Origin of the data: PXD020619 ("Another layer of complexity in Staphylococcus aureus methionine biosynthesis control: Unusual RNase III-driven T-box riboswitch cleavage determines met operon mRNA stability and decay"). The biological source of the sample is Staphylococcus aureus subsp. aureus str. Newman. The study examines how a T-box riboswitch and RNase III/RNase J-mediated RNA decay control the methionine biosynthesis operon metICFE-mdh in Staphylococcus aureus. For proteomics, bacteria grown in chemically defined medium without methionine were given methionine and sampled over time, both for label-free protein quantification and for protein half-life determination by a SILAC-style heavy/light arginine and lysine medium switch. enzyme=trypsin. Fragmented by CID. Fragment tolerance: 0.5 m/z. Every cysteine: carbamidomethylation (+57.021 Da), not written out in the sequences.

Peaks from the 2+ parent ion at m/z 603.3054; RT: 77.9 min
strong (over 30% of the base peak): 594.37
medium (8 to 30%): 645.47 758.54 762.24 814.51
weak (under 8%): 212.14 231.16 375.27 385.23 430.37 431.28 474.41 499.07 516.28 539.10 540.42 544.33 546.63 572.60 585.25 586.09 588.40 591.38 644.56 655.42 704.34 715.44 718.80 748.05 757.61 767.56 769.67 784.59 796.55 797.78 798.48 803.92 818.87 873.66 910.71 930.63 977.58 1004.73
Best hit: QFGDLGNVYGK[Label:13C(6)15N(2)] - almost certain
Chemical formula: C48[13C]6H80N12[15N]2O17; Intensity explained: 69%; Bond coverage: 5 of 10; Species: Staphylococcus aureus; Measured neutral mass: 1204.596 Da; Stretches of unproven order: Q1-F2, G3-D4, N7-V8, Y9-K11
Labelled peaks: y(3) 375.27, b(4)-NH3 431.28, b(5)-NH3 544.33, y(5) 588.40, precursor-H2O²⁺ 594.37, y(6) 645.47, y(7) 758.54, b(8)-NH3 814.51, y(9) 930.63